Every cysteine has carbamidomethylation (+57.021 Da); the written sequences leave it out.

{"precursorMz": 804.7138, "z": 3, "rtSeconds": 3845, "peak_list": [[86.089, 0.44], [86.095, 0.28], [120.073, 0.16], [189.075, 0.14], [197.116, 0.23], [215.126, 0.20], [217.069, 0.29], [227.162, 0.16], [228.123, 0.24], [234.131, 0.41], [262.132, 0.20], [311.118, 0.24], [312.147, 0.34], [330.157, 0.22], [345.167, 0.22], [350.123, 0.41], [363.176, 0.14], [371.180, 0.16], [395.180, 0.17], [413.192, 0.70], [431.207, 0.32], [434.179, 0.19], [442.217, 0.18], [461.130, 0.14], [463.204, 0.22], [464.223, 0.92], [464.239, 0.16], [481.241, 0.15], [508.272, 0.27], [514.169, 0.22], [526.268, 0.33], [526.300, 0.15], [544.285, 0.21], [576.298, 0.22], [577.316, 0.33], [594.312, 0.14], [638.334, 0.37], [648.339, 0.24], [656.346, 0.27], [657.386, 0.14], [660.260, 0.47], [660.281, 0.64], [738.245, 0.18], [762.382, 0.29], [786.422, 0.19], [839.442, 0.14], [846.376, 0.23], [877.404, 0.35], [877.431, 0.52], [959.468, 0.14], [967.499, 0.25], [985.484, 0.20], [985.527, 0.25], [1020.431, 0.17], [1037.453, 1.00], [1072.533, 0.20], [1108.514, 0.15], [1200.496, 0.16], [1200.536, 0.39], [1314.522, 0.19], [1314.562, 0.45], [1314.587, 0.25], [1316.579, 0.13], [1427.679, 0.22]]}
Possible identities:
1) DTITLLEQAINYCDNAITESK (confidence 0.60)
2) DTLTLLEQAINYCDNAITESK (confidence 0.35)
Leucine and isoleucine cannot be told apart here.
Peaks accounted for, taking the likeliest candidate: {"y4+": 464.239, "y5+": 577.316, "y8+": 877.431, "y9+": 1037.453, "y10+": 1200.536, "y11+": 1314.562, "b4+": 431.207, "b6+": 657.386, "b7+": 786.422, "b9+": 985.527, "y9-NH3+": 1020.431, "b9-H2O+": 967.499, "imm(L/I)": 86.095}

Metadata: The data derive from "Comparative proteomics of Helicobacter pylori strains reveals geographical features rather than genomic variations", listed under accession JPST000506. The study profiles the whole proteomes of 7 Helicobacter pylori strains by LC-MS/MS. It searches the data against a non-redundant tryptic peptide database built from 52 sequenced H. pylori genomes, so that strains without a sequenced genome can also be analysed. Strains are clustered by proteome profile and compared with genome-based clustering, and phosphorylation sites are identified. Experimental condition: organism: Helicobacter pylori. The proteins were cleaved with trypsin.